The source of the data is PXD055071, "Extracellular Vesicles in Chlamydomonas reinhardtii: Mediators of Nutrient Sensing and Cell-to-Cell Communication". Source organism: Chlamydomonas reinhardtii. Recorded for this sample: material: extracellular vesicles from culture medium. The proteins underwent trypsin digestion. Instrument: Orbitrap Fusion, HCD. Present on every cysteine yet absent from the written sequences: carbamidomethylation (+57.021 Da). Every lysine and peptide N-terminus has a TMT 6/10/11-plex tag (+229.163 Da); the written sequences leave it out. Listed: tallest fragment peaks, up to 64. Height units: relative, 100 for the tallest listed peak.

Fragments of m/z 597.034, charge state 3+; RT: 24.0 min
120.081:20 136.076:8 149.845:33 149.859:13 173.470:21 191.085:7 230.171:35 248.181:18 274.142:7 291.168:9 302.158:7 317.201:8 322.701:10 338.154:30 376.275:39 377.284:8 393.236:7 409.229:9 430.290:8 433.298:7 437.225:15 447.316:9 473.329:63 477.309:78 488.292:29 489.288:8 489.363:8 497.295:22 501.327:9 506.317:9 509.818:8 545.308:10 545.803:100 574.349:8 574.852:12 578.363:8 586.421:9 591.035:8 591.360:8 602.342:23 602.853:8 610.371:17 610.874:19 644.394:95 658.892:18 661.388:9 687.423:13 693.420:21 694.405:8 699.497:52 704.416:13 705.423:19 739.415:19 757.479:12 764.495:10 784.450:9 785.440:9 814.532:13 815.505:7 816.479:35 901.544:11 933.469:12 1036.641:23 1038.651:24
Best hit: KCIDN(+0.98)LLPK (very high)
Chemical formula: C72[13C]12H144N15[15N]3O21S; Intensity explained: 32%; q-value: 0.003
Fragment matches: 230.171: whole tag, 376.275: y(1), 473.329: y(2), 488.292: b(4)^2, 545.803: b(5)^2, 586.421: y(3), 591.035: parent-18^3, 591.360: parent-17^3, 602.342: b(6)^2, 658.892: b(7)^2, 699.497: y(4), 814.532: y(5)